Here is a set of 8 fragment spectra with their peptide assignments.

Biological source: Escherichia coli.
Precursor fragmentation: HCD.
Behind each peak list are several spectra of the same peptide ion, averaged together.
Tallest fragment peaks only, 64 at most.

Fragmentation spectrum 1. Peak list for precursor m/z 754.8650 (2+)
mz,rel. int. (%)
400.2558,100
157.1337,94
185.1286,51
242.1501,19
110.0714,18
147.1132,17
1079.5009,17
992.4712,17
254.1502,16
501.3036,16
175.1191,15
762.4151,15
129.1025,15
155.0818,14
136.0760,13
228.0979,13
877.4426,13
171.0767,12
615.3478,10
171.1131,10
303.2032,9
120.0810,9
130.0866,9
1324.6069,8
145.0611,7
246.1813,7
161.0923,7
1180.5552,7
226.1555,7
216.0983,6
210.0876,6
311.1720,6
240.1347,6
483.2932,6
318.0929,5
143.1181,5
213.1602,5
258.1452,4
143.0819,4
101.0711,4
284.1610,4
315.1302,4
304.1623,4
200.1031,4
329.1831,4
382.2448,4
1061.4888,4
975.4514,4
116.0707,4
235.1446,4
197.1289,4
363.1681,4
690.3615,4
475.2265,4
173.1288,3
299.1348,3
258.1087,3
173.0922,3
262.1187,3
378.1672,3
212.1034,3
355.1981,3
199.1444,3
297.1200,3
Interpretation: ALGSTSN[Deamidated]DFNTPGVK
Certainty: 0.99
Explained peaks: Imm-F = 120.0810 | y1-H2O = 129.1025 | y1-NH3 = 130.0866 | LG-CO internal = 143.1181 | GS internal = 145.0611 | y1 = 147.1132 | PG internal = 155.0818 | a2 = 157.1337 | LG internal = 171.1131 | b2 = 185.1286 | NT internal = 216.0983 | LGS-H2O internal = 240.1347 | b3 = 242.1501 | y2 = 246.1813 | PGV internal = 254.1502 | LGS internal = 258.1452 | FN internal = 262.1187 | y3 = 303.2032 | b4-H2O = 311.1720 | SN[Deamidated]D internal = 318.0929 | b4 = 329.1831 | TPGV internal = 355.1981 | FNT internal = 363.1681 | y4-H2O = 382.2448 | y4 = 400.2558 | y5-H2O = 483.2932 | y5 = 501.3036 | y6 = 615.3478 | y7 = 762.4151 | y8 = 877.4426 | y9-NH3 = 975.4514 | y9 = 992.4712 | y10-H2O = 1061.4888 | y10 = 1079.5009 | y11 = 1180.5552 | y13 = 1324.6069

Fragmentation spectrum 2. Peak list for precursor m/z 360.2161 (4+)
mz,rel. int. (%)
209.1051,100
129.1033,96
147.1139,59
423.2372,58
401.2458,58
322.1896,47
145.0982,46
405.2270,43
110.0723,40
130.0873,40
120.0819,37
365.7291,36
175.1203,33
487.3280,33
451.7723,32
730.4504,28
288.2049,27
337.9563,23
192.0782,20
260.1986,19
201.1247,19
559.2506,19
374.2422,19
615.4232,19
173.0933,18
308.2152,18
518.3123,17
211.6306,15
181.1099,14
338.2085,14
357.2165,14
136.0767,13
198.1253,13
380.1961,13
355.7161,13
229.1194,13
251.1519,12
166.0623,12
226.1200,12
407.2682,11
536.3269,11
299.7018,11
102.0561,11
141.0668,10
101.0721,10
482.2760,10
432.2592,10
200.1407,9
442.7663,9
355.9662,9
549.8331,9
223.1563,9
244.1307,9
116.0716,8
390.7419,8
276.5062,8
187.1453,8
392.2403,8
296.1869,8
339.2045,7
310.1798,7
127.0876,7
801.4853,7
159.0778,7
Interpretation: AHITLTADKLNIK
Certainty: 0.99
Explained peaks: Imm-H = 110.0723 | y1-H2O = 129.1033 | y1-NH3 = 130.0873 | TA-CO internal = 145.0982 | y1 = 147.1139 | TA internal = 173.0933 | a2 = 181.1099 | b2 = 209.1051 | HI-CO internal = 223.1563 | DK internal = 244.1307 | HI internal = 251.1519 | y2 = 260.1986 | y5-NH3++ = 299.7018 | y5++ = 308.2152 | b3 = 322.1896 | parent-H2O++++ = 355.7161 | parent-NH3++++ = 355.9662 | y3-NH3 = 357.2165 | y6++ = 365.7291 | y3 = 374.2422 | y7-H2O++ = 392.2403 | y7++ = 401.2458 | b4-H2O = 405.2270 | b4 = 423.2372 | y8-H2O++ = 442.7663 | y8++ = 451.7723 | y4 = 487.3280 | b5-H2O = 518.3123 | b5 = 536.3269 | y10-H2O++ = 549.8331 | y5 = 615.4232 | y6 = 730.4504 | y7 = 801.4853

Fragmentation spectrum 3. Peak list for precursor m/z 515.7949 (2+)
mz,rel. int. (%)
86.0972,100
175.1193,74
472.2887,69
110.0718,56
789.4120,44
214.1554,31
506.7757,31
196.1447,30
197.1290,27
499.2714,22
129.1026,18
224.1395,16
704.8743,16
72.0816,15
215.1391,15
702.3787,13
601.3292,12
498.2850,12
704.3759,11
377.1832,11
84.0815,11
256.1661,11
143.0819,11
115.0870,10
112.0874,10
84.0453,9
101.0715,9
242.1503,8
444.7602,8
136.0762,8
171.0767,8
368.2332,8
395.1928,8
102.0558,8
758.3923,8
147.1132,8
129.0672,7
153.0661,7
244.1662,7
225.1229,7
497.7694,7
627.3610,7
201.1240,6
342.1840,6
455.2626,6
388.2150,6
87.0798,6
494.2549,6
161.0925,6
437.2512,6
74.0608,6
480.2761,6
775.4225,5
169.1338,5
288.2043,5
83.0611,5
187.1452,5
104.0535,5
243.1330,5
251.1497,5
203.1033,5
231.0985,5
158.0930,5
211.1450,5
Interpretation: AAIMAEIRR
Certainty: 0.99
Explained peaks: Imm-E-H2O = 84.0453 | Imm-L/I = 86.0972 | Imm-E = 102.0558 | Imm-M = 104.0535 | Imm-R-NH3 = 112.0874 | a2 = 115.0870 | b2 = 143.0819 | y1-NH3 = 158.0930 | y1 = 175.1193 | b3 = 256.1661 | y6++ = 388.2150 | y7++ = 444.7602 | y8++ = 480.2761 | y5-NH3 = 627.3610 | y6-NH3 = 758.3923 | y6 = 775.4225

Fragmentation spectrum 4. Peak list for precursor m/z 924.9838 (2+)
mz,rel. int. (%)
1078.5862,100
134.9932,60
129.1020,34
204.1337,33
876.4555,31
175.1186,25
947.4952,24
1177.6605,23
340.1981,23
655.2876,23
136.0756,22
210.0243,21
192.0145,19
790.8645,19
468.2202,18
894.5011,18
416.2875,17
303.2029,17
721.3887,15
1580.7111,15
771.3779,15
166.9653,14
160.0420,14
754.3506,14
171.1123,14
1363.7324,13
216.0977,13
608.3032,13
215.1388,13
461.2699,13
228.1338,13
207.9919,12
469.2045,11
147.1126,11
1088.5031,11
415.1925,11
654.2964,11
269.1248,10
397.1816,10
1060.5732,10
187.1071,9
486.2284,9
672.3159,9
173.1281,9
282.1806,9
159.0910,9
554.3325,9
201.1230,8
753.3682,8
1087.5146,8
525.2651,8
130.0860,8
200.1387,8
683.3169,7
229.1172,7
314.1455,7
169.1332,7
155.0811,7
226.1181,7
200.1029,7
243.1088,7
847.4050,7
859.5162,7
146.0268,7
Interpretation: AGANTAWVPSPTAATLHAL
Certainty: 0.99
Explained peaks: Imm-W = 159.0910 | b3 = 200.1029 | GAN internal = 243.1088 | b4 = 314.1455 | y3 = 340.1981 | b5-H2O = 397.1816 | b5 = 415.1925 | b6-H2O = 468.2202 | b6-NH3 = 469.2045 | b6 = 486.2284 | PSPTAA internal = 525.2651 | y5 = 554.3325 | b7-H2O = 654.2964 | b7-NH3 = 655.2876 | b7 = 672.3159 | b8-H2O = 753.3682 | b8-NH3 = 754.3506 | b8 = 771.3779 | y9 = 894.5011 | y11-H2O = 1060.5732 | y11 = 1078.5862 | y12 = 1177.6605 | y13 = 1363.7324

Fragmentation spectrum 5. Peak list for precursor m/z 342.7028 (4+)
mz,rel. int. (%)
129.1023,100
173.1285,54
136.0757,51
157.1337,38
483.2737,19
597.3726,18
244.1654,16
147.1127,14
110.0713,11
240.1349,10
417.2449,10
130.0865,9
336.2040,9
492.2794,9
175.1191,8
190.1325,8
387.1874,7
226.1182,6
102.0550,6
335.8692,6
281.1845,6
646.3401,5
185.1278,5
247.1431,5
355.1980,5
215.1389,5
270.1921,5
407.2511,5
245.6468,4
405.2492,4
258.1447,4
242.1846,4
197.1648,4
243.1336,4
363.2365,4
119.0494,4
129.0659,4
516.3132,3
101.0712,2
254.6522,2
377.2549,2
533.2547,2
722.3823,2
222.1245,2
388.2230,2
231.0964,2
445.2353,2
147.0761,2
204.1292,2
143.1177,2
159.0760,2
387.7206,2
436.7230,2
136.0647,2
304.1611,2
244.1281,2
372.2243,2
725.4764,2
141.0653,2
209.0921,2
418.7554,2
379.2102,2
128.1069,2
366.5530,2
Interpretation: AISLEEKPKQPK
Certainty: 0.99
Explained peaks: Imm-Q = 101.0712 | Imm-E = 102.0550 | y1-H2O = 129.1023 | y1-NH3 = 130.0865 | y1 = 147.1127 | a2 = 157.1337 | b2 = 185.1278 | y2 = 244.1654 | y3-NH3 = 355.1980 | y6++ = 363.2365 | y3 = 372.2243 | EEK internal = 387.1874 | y7-H2O++ = 418.7554 | y8++ = 492.2794 | y5 = 597.3726

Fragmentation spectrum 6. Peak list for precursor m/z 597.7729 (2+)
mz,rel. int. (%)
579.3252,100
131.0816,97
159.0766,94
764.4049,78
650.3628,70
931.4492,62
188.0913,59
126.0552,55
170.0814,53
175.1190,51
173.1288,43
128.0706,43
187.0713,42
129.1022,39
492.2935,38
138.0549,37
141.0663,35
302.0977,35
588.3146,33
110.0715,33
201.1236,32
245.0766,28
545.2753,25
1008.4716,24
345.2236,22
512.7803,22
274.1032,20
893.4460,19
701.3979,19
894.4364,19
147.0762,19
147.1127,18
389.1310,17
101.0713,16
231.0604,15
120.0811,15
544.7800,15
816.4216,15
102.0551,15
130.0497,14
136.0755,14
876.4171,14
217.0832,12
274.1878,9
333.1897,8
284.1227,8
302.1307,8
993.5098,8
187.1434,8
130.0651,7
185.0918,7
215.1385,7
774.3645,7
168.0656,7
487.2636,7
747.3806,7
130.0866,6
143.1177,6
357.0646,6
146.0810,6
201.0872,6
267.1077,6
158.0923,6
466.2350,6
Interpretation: ADDENASFAVR
Certainty: 0.99
Explained peaks: Imm-E = 102.0551 | Imm-F = 120.0811 | y1-NH3 = 158.0923 | a2 = 159.0766 | y1 = 175.1190 | b2 = 187.0713 | a3 = 274.1032 | y2 = 274.1878 | b3 = 302.0977 | y3 = 345.2236 | y4 = 492.2935 | y5 = 579.3252 | y6 = 650.3628 | y7-NH3 = 747.3806 | y7 = 764.4049 | y8-NH3 = 876.4171 | y8 = 893.4460 | y8 isotope = 894.4364 | y9 = 1008.4716

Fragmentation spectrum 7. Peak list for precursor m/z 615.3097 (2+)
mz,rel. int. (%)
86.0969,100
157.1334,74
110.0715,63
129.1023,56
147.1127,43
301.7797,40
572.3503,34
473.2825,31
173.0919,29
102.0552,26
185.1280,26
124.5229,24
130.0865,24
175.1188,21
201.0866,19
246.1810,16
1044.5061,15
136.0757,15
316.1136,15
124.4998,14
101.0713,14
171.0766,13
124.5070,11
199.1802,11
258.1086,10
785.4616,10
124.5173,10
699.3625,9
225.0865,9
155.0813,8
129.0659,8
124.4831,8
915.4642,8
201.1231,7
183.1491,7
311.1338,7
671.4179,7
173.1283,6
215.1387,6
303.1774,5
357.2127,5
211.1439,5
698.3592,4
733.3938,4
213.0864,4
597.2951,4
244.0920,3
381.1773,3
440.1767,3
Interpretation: AEDENVVGLQR
Certainty: 0.99
Explained peaks: Imm-L/I = 86.0969 | Imm-Q = 101.0713 | Imm-E = 102.0552 | a2 = 173.0919 | y1 = 175.1188 | b2 = 201.0866 | y2 = 303.1774 | b3 = 316.1136 | y4 = 473.2825 | y5 = 572.3503 | y6 = 671.4179 | y7 = 785.4616

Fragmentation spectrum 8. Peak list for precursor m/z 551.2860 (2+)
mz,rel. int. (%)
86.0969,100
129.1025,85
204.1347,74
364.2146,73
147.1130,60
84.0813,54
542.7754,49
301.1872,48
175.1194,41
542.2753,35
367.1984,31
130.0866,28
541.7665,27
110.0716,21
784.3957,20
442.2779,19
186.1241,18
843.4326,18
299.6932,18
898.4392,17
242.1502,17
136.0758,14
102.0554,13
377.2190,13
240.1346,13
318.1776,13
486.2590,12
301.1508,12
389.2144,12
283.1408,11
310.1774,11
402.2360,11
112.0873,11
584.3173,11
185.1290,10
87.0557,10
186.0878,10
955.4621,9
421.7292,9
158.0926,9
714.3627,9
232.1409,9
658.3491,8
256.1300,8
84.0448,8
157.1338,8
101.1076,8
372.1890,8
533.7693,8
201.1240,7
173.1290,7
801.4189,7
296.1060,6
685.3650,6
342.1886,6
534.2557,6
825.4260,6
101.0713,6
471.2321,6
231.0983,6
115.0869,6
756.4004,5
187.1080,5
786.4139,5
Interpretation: ANRELEANGK
Certainty: 0.99
Explained peaks: Imm-E-H2O = 84.0448 | Imm-K-NH3 = 84.0813 | Imm-L/I = 86.0969 | Imm-N = 87.0557 | Imm-K = 101.1076 | Imm-E = 102.0554 | Imm-R-NH3 = 112.0873 | y1-H2O = 129.1025 | y1-NH3 = 130.0866 | y1 = 147.1130 | a2 = 158.0926 | b2 = 186.0878 | y2-H2O = 186.1241 | y2-NH3 = 187.1080 | y2 = 204.1347 | y3-NH3 = 301.1508 | y3 = 318.1776 | b3 = 342.1886 | y4-NH3 = 372.1890 | y4 = 389.2144 | b4 = 471.2321 | parent-NH3++ = 542.7754 | b5 = 584.3173 | a7 = 756.4004 | b7 = 784.3957 | b8 = 898.4392 | b9 = 955.4621